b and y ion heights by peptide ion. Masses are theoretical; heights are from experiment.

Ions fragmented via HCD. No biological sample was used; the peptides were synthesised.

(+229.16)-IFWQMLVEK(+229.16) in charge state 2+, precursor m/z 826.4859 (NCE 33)
m/z=343.254 abundance=100 annotation=b1
m/z=376.276 abundance=64 annotation=y1
m/z=490.323 abundance=73 annotation=b2
m/z=505.318 abundance=56 annotation=y2
m/z=604.387 abundance=47 annotation=y3
m/z=676.402 abundance=31 annotation=b3
m/z=717.471 abundance=40 annotation=y4
m/z=804.461 abundance=49 annotation=b4
m/z=848.511 abundance=48 annotation=y5
m/z=935.501 abundance=38 annotation=b5
m/z=976.570 abundance=32 annotation=y6
m/z=1048.585 abundance=31 annotation=b6
m/z=1147.654 abundance=23 annotation=b7
m/z=1162.649 abundance=36 annotation=y7
m/z=1276.696 abundance=17 annotation=b8
m/z=1309.718 abundance=51 annotation=y8

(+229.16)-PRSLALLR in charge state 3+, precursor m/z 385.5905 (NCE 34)
m/z=175.119 abundance=100 annotation=y1
m/z=201.147 abundance=3 annotation=y3++
m/z=236.666 abundance=2 annotation=y4++
m/z=242.166 abundance=34 annotation=b2++
m/z=285.682 abundance=14 annotation=b3++
m/z=288.203 abundance=25 annotation=y2
m/z=342.224 abundance=8 annotation=b4++
m/z=377.742 abundance=50 annotation=b5++
m/z=401.287 abundance=41 annotation=y3
m/z=434.284 abundance=65 annotation=b6++
m/z=472.324 abundance=69 annotation=y4
m/z=570.356 abundance=4 annotation=b3
m/z=585.408 abundance=16 annotation=y5
m/z=672.440 abundance=22 annotation=y6
m/z=683.440 abundance=3 annotation=b4
m/z=754.477 abundance=12 annotation=b5
m/z=867.561 abundance=14 annotation=b6

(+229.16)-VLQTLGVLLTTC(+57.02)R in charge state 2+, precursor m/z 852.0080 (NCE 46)
m/z=175.119 abundance=36 annotation=y1
m/z=329.239 abundance=100 annotation=b1
m/z=335.150 abundance=12 annotation=y2
m/z=382.210 abundance=7 annotation=y6++
m/z=436.197 abundance=10 annotation=y3
m/z=442.323 abundance=45 annotation=b2
m/z=537.245 abundance=8 annotation=y4
m/z=570.381 abundance=42 annotation=b3
m/z=650.329 abundance=6 annotation=y5
m/z=671.429 abundance=37 annotation=b4
m/z=763.413 abundance=7 annotation=y6
m/z=784.513 abundance=15 annotation=b5
m/z=841.534 abundance=60 annotation=b6
m/z=862.482 abundance=2 annotation=y7
m/z=919.503 abundance=10 annotation=y8
m/z=940.603 abundance=17 annotation=b7
m/z=1032.587 abundance=7 annotation=y9
m/z=1053.687 abundance=4 annotation=b8
m/z=1133.635 abundance=7 annotation=y10
m/z=1261.693 abundance=4 annotation=y11
m/z=1374.777 abundance=6 annotation=y12

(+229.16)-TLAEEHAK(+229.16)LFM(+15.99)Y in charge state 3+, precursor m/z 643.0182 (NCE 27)
m/z=329.117 abundance=40 annotation=y2
m/z=331.218 abundance=5 annotation=b1
m/z=444.302 abundance=7 annotation=b2
m/z=455.745 abundance=81 annotation=b6++
m/z=476.185 abundance=26 annotation=y3
m/z=491.264 abundance=58 annotation=b7++
m/z=515.339 abundance=14 annotation=b3
m/z=577.815 abundance=30 annotation=y7++
m/z=589.269 abundance=14 annotation=y4
m/z=642.336 abundance=65 annotation=y8++
m/z=644.382 abundance=88 annotation=b4
m/z=669.893 abundance=95 annotation=b8++
m/z=726.435 abundance=88 annotation=b9++
m/z=773.424 abundance=100 annotation=b5
m/z=799.969 abundance=65 annotation=b10++
m/z=910.483 abundance=12 annotation=b6
m/z=946.527 abundance=49 annotation=y5
m/z=1017.564 abundance=53 annotation=y6

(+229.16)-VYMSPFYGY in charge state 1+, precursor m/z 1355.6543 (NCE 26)
m/z=329.239 abundance=19 annotation=b1
m/z=492.302 abundance=27 annotation=b2
m/z=623.342 abundance=45 annotation=b3
m/z=646.287 abundance=17 annotation=y5
m/z=710.374 abundance=100 annotation=b4
m/z=733.319 abundance=6 annotation=y6
m/z=954.496 abundance=39 annotation=b6
m/z=1027.423 abundance=5 annotation=y8
m/z=1117.559 abundance=56 annotation=b7
m/z=1174.580 abundance=32 annotation=b8

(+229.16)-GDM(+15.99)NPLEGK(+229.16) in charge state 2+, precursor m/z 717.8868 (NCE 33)
m/z=287.192 abundance=11 annotation=b1
m/z=376.276 abundance=20 annotation=y1
m/z=386.742 abundance=3 annotation=y5++
m/z=402.219 abundance=100 annotation=b2
m/z=433.297 abundance=91 annotation=y2
m/z=549.254 abundance=8 annotation=b3
m/z=562.340 abundance=31 annotation=y3
m/z=663.297 abundance=31 annotation=b4
m/z=675.424 abundance=10 annotation=y4
m/z=772.477 abundance=74 annotation=y5
m/z=873.434 abundance=7 annotation=b6
m/z=886.520 abundance=16 annotation=y6
m/z=1002.476 abundance=14 annotation=b7
m/z=1033.555 abundance=10 annotation=y7

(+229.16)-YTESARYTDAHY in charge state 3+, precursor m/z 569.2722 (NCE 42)
m/z=182.081 abundance=3 annotation=y1
m/z=319.140 abundance=7 annotation=y2
m/z=390.177 abundance=2 annotation=y3
m/z=393.234 abundance=5 annotation=b1
m/z=469.251 abundance=6 annotation=b6++
m/z=494.281 abundance=4 annotation=b2
m/z=601.306 abundance=5 annotation=b8++
m/z=623.324 abundance=21 annotation=b3
m/z=658.820 abundance=100 annotation=b9++
m/z=694.338 abundance=8 annotation=b10++
m/z=710.356 abundance=6 annotation=b4
m/z=781.393 abundance=3 annotation=b5
m/z=925.416 abundance=2 annotation=y7

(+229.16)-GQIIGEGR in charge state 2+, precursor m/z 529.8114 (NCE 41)
m/z=175.119 abundance=60 annotation=y1
m/z=232.140 abundance=100 annotation=y2
m/z=287.192 abundance=17 annotation=b1
m/z=361.183 abundance=3 annotation=y3
m/z=415.250 abundance=95 annotation=b2
m/z=418.204 abundance=16 annotation=y4
m/z=528.334 abundance=98 annotation=b3
m/z=531.289 abundance=22 annotation=y5
m/z=641.418 abundance=36 annotation=b4
m/z=644.373 abundance=15 annotation=y6
m/z=698.440 abundance=43 annotation=b5
m/z=772.431 abundance=6 annotation=y7
m/z=827.482 abundance=29 annotation=b6

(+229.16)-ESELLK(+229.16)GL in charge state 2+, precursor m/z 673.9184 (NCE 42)
m/z=359.213 abundance=47 annotation=b1
m/z=446.245 abundance=25 annotation=b2
m/z=546.381 abundance=51 annotation=y3
m/z=575.287 abundance=100 annotation=b3
m/z=579.860 abundance=23 annotation=b6++
m/z=608.371 abundance=10 annotation=b7++
m/z=659.465 abundance=28 annotation=y4
m/z=688.371 abundance=86 annotation=b4
m/z=772.549 abundance=19 annotation=y5
m/z=801.456 abundance=52 annotation=b5
m/z=901.592 abundance=6 annotation=y6
m/z=988.624 abundance=20 annotation=y7

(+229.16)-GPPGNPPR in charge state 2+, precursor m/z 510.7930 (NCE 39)
m/z=175.119 abundance=15 annotation=y1
m/z=272.172 abundance=5 annotation=y2
m/z=287.192 abundance=36 annotation=b1
m/z=319.174 abundance=2 annotation=y6++
m/z=367.701 abundance=8 annotation=y7++
m/z=369.224 abundance=27 annotation=y3
m/z=384.244 abundance=11 annotation=b2
m/z=483.267 abundance=2 annotation=y4
m/z=538.319 abundance=19 annotation=b4
m/z=540.289 abundance=4 annotation=y5
m/z=637.342 abundance=14 annotation=y6
m/z=652.362 abundance=100 annotation=b5
m/z=734.394 abundance=26 annotation=y7
m/z=749.414 abundance=3 annotation=b6

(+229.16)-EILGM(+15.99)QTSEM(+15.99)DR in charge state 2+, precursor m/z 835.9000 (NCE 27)
m/z=175.119 abundance=100 annotation=y1
m/z=359.213 abundance=75 annotation=b1
m/z=472.297 abundance=50 annotation=b2
m/z=585.381 abundance=50 annotation=b3

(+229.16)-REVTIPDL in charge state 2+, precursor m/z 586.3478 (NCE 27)
m/z=132.102 abundance=1 annotation=y1
m/z=247.129 abundance=2 annotation=y2
m/z=344.182 abundance=54 annotation=y3
m/z=358.219 abundance=3 annotation=b4++
m/z=386.271 abundance=1 annotation=b1
m/z=414.761 abundance=29 annotation=b5++
m/z=457.266 abundance=2 annotation=y4
m/z=463.287 abundance=13 annotation=b6++
m/z=515.314 abundance=2 annotation=b2
m/z=520.801 abundance=100 annotation=b7++
m/z=558.313 abundance=1 annotation=y5
m/z=614.382 abundance=2 annotation=b3
m/z=715.430 abundance=3 annotation=b4
m/z=828.514 abundance=31 annotation=b5
m/z=1040.594 abundance=1 annotation=b7

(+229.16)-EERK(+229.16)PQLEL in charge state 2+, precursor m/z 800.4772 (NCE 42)
m/z=132.102 abundance=6 annotation=y1
m/z=359.213 abundance=40 annotation=b1
m/z=478.803 abundance=27 annotation=y6++
m/z=488.255 abundance=45 annotation=b2
m/z=501.311 abundance=15 annotation=b4++
m/z=549.837 abundance=15 annotation=b5++
m/z=556.853 abundance=17 annotation=y7++
m/z=599.340 abundance=23 annotation=y5
m/z=613.867 abundance=63 annotation=b6++
m/z=621.374 abundance=29 annotation=y8++
m/z=644.357 abundance=100 annotation=b3
m/z=670.409 abundance=22 annotation=b7++
m/z=734.930 abundance=27 annotation=b8++
m/z=956.598 abundance=24 annotation=y6
m/z=1112.699 abundance=8 annotation=y7
m/z=1241.741 abundance=18 annotation=y8